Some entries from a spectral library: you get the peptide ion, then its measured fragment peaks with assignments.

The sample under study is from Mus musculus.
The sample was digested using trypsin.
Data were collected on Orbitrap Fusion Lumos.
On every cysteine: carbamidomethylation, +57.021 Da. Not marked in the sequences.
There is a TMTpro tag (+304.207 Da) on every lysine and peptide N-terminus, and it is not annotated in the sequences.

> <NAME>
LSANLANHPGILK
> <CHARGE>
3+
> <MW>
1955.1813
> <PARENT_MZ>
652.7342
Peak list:
110.07 Th, 783 <H immonium>
120.08 Th, 279
136.08 Th, 177
155.08 Th, 158 <PG internal>
175.12 Th, 176
230.17 Th, 373
232.18 Th, 78
246.13 Th, 74
268.17 Th, 140 <PGI internal>
305.21 Th, 364 <tag ion>
321.21 Th, 133
323.22 Th, 216
388.29 Th, 118
390.30 Th, 85 <a(1)>
418.30 Th, 290 <b(1)>
451.32 Th, 999 <y(1)>
461.72 Th, 169
468.28 Th, 111
475.32 Th, 87
505.33 Th, 142 <b(2)>
522.36 Th, 77
548.37 Th, 88 <a(3)>
563.32 Th, 102 <b(8)²⁺>
564.40 Th, 524 <y(2)>
574.39 Th, 93
576.37 Th, 161 <b(3)>
581.36 Th, 77
677.49 Th, 77 <y(3)>
690.41 Th, 736 <b(4)>
734.51 Th, 258 <y(4)>
775.50 Th, 95 <a(5)>
803.49 Th, 328 <b(5)>
831.56 Th, 806 <y(5)>
874.53 Th, 370 <b(6)>
902.44 Th, 189
988.57 Th, 573 <b(7)>
1147.61 Th, 182
1152.58 Th, 73
1799.06 Th, 130
1954.18 Th, 299
END
Chance of being right: 0.99

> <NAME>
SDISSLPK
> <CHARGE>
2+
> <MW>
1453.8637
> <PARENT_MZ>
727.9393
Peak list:
110.07 Th, 107
120.08 Th, 62
173.15 Th, 38
175.12 Th, 119
183.15 Th, 39
230.17 Th, 356
232.18 Th, 76
305.21 Th, 316 <tag ion>
319.21 Th, 48
323.22 Th, 65
375.23 Th, 66
388.29 Th, 126
389.24 Th, 68
390.30 Th, 56
391.25 Th, 38
392.25 Th, 245 <b(1)>
418.30 Th, 68
451.32 Th, 201 <y(1)>
507.27 Th, 594 <b(2)>
548.37 Th, 999 <y(2)>
549.28 Th, 44
592.36 Th, 66 <a(3)>
620.36 Th, 159 <b(3)>
661.46 Th, 81 <y(3)>
679.40 Th, 48 <a(4)>
689.38 Th, 50 <b(4)-H2O>
707.39 Th, 218 <b(4)>
748.49 Th, 72 <y(4)>
764.41 Th, 34
766.43 Th, 120 <a(5)>
776.41 Th, 284 <b(5)-H2O>
794.42 Th, 379 <b(5)>
835.52 Th, 85 <y(5)>
879.51 Th, 120 <a(6)>
889.49 Th, 145 <b(6)-H2O>
907.51 Th, 162 <b(6)>
948.60 Th, 43 <y(6)>
1201.51 Th, 52
1297.74 Th, 272
1444.68 Th, 35
END
Chance of being right: 0.99

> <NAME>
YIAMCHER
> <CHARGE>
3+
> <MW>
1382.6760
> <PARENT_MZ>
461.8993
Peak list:
110.07 Th, 222 <H immonium>
120.08 Th, 36
136.08 Th, 137 <Y immonium>
158.09 Th, 52 <y(1)-NH3>
175.12 Th, 323 <y(1)>
220.64 Th, 39
221.11 Th, 52 <y(3)²⁺>
230.17 Th, 77
267.11 Th, 65 <HE internal>
281.07 Th, 47
298.10 Th, 142 <CH internal>
301.13 Th, 39 <y(4)²⁺>
304.16 Th, 114 <y(2)>
305.21 Th, 258 <tag ion>
323.22 Th, 47
404.28 Th, 37
418.30 Th, 39
424.19 Th, 87 <y(3)-NH3>
427.14 Th, 50 <CHE internal>
429.14 Th, 40 <MCH internal>
440.28 Th, 308 <a(1)>
441.22 Th, 204 <y(3)>
451.32 Th, 190
467.27 Th, 60
468.28 Th, 999 <b(1)>
491.31 Th, 43
547.37 Th, 87
553.37 Th, 82 <a(2)>
581.36 Th, 455 <b(2)>
584.22 Th, 73 <y(4)-NH3>
601.25 Th, 361 <y(4)>
652.40 Th, 266 <b(3)>
715.26 Th, 37 <y(5)-NH3>
732.29 Th, 254 <y(5)>
763.41 Th, 67
765.42 Th, 58
766.42 Th, 60
767.42 Th, 160
803.33 Th, 289 <y(6)>
916.41 Th, 82 <y(7)>
END
Chance of being right: 0.99

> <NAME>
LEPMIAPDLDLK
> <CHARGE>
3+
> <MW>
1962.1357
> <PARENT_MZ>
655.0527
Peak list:
120.08 Th, 147
136.08 Th, 111
175.12 Th, 97
185.09 Th, 104 <PD-CO internal>
213.09 Th, 363 <PD internal>
227.10 Th, 233 <EP internal>
230.17 Th, 184
305.21 Th, 190 <tag ion>
326.17 Th, 202 <PDL internal>
390.30 Th, 91 <a(1)>
418.30 Th, 329 <b(1)>
420.24 Th, 194
441.20 Th, 260 <PDLD internal>
451.32 Th, 823 <y(1)>
491.28 Th, 255
547.34 Th, 817 <b(2)>
564.40 Th, 425 <y(2)>
604.36 Th, 206
644.39 Th, 147 <b(3)>
673.38 Th, 234
679.43 Th, 321 <y(3)>
689.39 Th, 297
747.44 Th, 165 <a(4)>
764.39 Th, 131
775.43 Th, 999 <b(4)>
777.39 Th, 136
792.51 Th, 180 <y(4)>
802.48 Th, 272
835.43 Th, 277
888.52 Th, 278 <b(5)>
901.54 Th, 164
907.54 Th, 122 <y(5)>
959.55 Th, 219 <b(6)>
1004.59 Th, 223 <y(6)>
1030.59 Th, 99
1127.64 Th, 287
1650.91 Th, 94
1805.94 Th, 96
1806.04 Th, 153
1962.16 Th, 105
END
Chance of being right: 0.99